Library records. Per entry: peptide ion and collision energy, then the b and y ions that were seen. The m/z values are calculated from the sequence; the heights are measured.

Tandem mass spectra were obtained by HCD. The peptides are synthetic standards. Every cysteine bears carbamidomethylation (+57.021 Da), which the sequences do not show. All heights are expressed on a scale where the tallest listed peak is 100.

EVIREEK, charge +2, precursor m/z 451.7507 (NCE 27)
147.113 92 y1
229.118 26 b2
276.155 53 y2
387.229 28 y6²⁺
561.299 23 y4
627.346 56 b5
674.383 100 y5
756.389 80 b6

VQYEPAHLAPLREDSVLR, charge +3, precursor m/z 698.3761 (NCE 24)
175.119 4 y1
228.134 41 b2
391.198 8 b3
474.303 3 y4
520.240 6 b4
542.809 3 y9²⁺
578.328 3 y10²⁺
688.378 2 b12²⁺
703.399 2 y12²⁺
738.918 2 y13²⁺
787.444 63 y14²⁺
810.412 2 b14²⁺
851.965 18 y15²⁺
933.497 100 y16²⁺
997.526 2 y17²⁺

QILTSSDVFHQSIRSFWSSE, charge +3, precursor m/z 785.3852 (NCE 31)
148.060 27 y1
235.092 41 y2
242.150 53 b2
322.124 13 y3
355.234 11 b3
508.204 13 y4
672.333 15 b12²⁺
682.323 40 y11²⁺
728.875 2 b13²⁺
755.857 13 y12²⁺
805.392 17 y13²⁺
862.905 12 y14²⁺
898.405 22 y7
906.421 38 y15²⁺
949.937 84 y16²⁺
1000.461 98 y17²⁺
1011.489 11 y8
1057.003 100 y18²⁺
1098.521 46 y9
1113.545 9 y19²⁺
1226.580 43 y10
1363.639 23 y11
1510.707 11 y12

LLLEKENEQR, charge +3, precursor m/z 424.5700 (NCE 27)
175.119 3 y1
227.175 17 b2
303.178 8 y2
340.259 1 b3
402.204 31 y6²⁺
432.220 2 y3
466.725 20 y7²⁺
523.267 100 y8²⁺
546.263 9 y4
579.809 44 y9²⁺
675.306 19 y5
803.401 17 y6
932.443 8 y7
1045.527 1 y8

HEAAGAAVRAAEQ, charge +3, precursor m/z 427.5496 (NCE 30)
147.076 83 y1
205.095 1 b4²⁺
233.606 1 b5²⁺
267.109 100 b2
269.124 4 b6²⁺
276.119 3 y2
338.146 24 b3
347.156 1 y3
409.183 19 b4
432.228 26 b9²⁺
466.204 57 b5
467.746 29 b10²⁺
503.265 61 b11²⁺
537.242 58 b6
567.786 92 b12²⁺
574.294 22 y5
608.279 26 b7
673.363 23 y6
707.347 2 b8
744.400 14 y7
1014.533 1 y11

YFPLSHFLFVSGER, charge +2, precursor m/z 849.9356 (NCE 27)
175.119 2 y1
311.139 5 b2
361.183 1 y3
408.192 2 b3
448.215 3 y4
521.276 1 b4
546.285 3 y9²⁺
547.283 2 y5
589.801 7 y10²⁺
608.308 1 b5
646.343 1 y11²⁺
694.352 6 y6
694.870 100 y12²⁺
745.367 2 b6
768.404 9 y13²⁺
807.436 7 y7
892.435 2 b7
954.504 10 y8
1005.519 1 b8
1091.563 9 y9
1152.588 1 b9
1178.595 10 y10
1251.656 1 b10
1291.679 3 y11
1388.732 12 y12

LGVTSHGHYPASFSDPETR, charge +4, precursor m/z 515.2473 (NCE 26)
171.113 3 b2
175.119 4 y1
251.635 79 y4²⁺
276.167 15 y2
309.148 7 y5²⁺
352.664 1 y6²⁺
395.204 1 b8²⁺
403.200 3 b12³⁺
405.209 15 y3
426.198 2 y7²⁺
476.735 10 b9²⁺
481.233 1 b14³⁺
502.262 100 y4
519.576 1 b15³⁺
525.262 3 b10²⁺
534.243 2 y14³⁺
553.759 1 y10²⁺
560.780 20 b11²⁺
604.296 42 b12²⁺
617.289 14 y5
648.966 1 y18³⁺
677.831 6 b13²⁺
704.321 18 y6
721.347 6 b14²⁺
778.860 24 b15²⁺
789.400 4 b8
851.389 2 y7
938.421 2 y8
952.464 17 b9

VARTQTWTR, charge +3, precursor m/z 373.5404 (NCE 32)
164.111 1 b3²⁺
171.113 3 b2
175.119 24 y1
231.627 1 y3²⁺
276.167 20 y2
278.664 1 b5²⁺
282.150 1 y4²⁺
327.214 2 b3
329.188 2 b6²⁺
396.704 1 y6²⁺
428.262 2 b4
462.246 22 y3
472.751 1 b8²⁺
474.754 13 y7²⁺
510.273 100 y8²⁺
556.320 6 b5
563.294 14 y4
657.368 2 b6
691.352 4 y5
792.400 9 y6

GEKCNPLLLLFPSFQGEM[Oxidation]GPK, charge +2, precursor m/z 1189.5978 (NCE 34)
244.166 10 y2
301.187 17 y3
315.166 7 b3
448.222 22 y4
475.197 32 b4
577.265 5 y5
589.240 43 b5
634.286 18 y6
686.293 9 b6
762.345 8 y7
799.377 20 b7
909.413 9 y8
912.461 37 b8
996.445 7 y9
1025.545 30 b9
1093.498 100 y10
1096.566 3 y19²⁺
1138.629 22 b10
1240.567 53 y11
1285.697 15 b11
1353.651 27 y12
1466.735 30 y13
1579.819 12 y14
1789.956 8 y16

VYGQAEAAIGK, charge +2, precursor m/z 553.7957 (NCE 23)
147.113 1 y1
204.134 10 y2
263.139 35 b2
317.218 4 y3
320.160 5 b3
388.255 2 y4
394.219 1 y8²⁺
422.730 3 y9²⁺
448.219 5 b4
459.293 3 y5
504.261 21 y10²⁺
519.256 2 b5
588.335 8 y6
648.299 1 b6
659.372 21 y7
719.336 1 b7
787.431 6 y8
790.373 2 b8
844.452 100 y9
903.457 4 b9
960.479 1 b10
1007.516 13 y10

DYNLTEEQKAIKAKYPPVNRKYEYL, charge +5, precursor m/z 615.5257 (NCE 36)
132.102 53 y1
279.098 27 b2
295.165 23 y2
393.140 14 b3
590.330 4 y14³⁺
591.319 19 y9²⁺
628.024 3 y15³⁺
639.846 100 y10²⁺
651.703 5 y16³⁺
694.402 9 y17³⁺
715.366 14 y5
717.367 6 b12²⁺
721.377 17 y11²⁺
780.102 6 y19³⁺
785.425 8 y12²⁺
820.943 9 y13²⁺
823.116 9 y20³⁺
856.799 17 y21³⁺
884.991 7 y14²⁺
941.533 5 y15²⁺
977.051 5 y16²⁺
985.510 8 y7
1181.631 13 y9
1278.684 22 y10